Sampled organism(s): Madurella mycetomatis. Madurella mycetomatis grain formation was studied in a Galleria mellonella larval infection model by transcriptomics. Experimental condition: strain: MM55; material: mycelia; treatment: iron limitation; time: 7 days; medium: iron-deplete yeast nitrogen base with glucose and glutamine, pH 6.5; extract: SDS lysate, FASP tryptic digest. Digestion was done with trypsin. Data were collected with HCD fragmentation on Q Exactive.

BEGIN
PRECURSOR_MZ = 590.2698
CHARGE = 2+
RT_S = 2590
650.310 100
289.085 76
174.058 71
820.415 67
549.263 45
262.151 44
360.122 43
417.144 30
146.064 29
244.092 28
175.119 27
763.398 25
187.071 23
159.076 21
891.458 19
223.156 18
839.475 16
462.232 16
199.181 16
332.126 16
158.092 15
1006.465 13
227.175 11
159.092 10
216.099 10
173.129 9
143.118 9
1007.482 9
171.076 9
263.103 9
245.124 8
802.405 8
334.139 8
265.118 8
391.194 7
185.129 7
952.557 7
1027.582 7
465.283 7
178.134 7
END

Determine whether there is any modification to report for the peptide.
Yes. The peptide carries the following: acetylation on the N-terminus.

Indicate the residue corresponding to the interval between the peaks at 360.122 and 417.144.
The two peaks differ by 57.022; this matches glycine (G), residue mass 57.021.

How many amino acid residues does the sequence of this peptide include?
11 residues.

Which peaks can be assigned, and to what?
y1 +R 175.119
y2 +S 262.151
y3 +E 391.194
y4 +A 462.232
y5 +S 549.263
y6 +T 650.310
y7 +L 763.398
y8 +G 820.415
y9 +A 891.458
b1 +[+42.0106]-M 174.058
b2 +D 289.085
b3 +A 360.122
b4 +G 417.144
y1-NH3 158.092
y2-NH3 245.124
y8-H2O 802.405
a1 146.064
a3 332.126
int. SA 159.076
int. DA 187.071
int. DAG 244.092

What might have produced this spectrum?
- [+42.0106]-MDAGLTSAESR	confident

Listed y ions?
y1, y2, y3, y4, y5, y6, y7, y8 and y9.

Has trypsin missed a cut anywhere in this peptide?
Missed sites: 0.

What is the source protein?
Mitochondrial import inner membrane translocase subunit (MMYC01_204303, A0A175W5J2), residues 1 to 11.

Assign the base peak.
The ion y6 accounts for m/z 650.310: the last 6 residues (TSAESR), charge 1+.